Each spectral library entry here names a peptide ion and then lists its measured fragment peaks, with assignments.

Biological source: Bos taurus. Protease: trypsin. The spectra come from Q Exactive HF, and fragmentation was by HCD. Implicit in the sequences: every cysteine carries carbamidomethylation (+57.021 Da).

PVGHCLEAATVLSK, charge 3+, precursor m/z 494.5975
110.071 ; intensité 53.1 immonium H,
116.071 ; intensité 40.4,
120.081 ; intensité 50.5,
129.102 ; intensité 50.8 y1-H2O+,
130.086 ; intensité 28.8 y1-NH3+,
133.043 ; intensité 26.3 immonium C(cam),
136.076 ; intensité 54.6,
147.113 ; intensité 64.4 y1+,
155.081 ; intensité 26.7,
157.133 ; intensité 21.3,
162.041 ; intensité 16.1,
169.133 ; intensité 44.9 a2+,
173.093 ; intensité 27.4,
173.129 ; intensité 34.6,
175.119 ; intensité 57.0,
183.077 ; intensité 16.2,
183.114 ; intensité 17.3,
185.128 ; intensité 25.6,
185.165 ; intensité 22.4,
187.143 ; intensité 26.7,
197.128 ; intensité 40.6 b2+,
199.182 ; intensité 20.3,
201.123 ; intensité 29.5,
212.103 ; intensité 36.6,
215.139 ; intensité 59.5 y4-NH3++,
216.139 ; intensité 17.4,
217.139 ; intensité 24.5,
228.137 ; intensité 16.8,
234.145 ; intensité 63.0 y2+,
235.111 ; intensité 19.4,
243.133 ; intensité 27.0,
246.183 ; intensité 15.9,
254.152 ; intensité 17.3 b3+,
260.196 ; intensité 29.4,
262.125 ; intensité 27.7,
276.124 ; intensité 37.6 b5++,
281.106 ; intensité 26.2,
282.102 ; intensité 38.6,
297.121 ; intensité 25.8,
318.669 ; intensité 30.9,
325.189 ; intensité 33.3,
347.230 ; intensité 30.4 y3+,
391.205 ; intensité 17.1 b4+,
408.239 ; intensité 57.2,
413.579 ; intensité 22.5,
432.708 ; intensité 17.1 b8++,
445.249 ; intensité 18.6,
509.744 ; intensité 17.0 b10-H2O++,
518.303 ; intensité 28.4,
530.303 ; intensité 49.9,
547.347 ; intensité 19.9 y5+,
551.238 ; intensité 34.5 b5+,
602.319 ; intensité 24.8,
603.324 ; intensité 27.8,
643.385 ; intensité 16.6,
689.418 ; intensité 21.7 y7+,
718.421 ; intensité 20.3,
729.323 ; intensité 20.8,
744.435 ; intensité 44.3,
774.443 ; intensité 16.2,
788.379 ; intensité 20.7,
792.439 ; intensité 21.0,
815.472 ; intensité 100.0,
818.463 ; intensité 26.9 y8+
Estimated confidence: 99%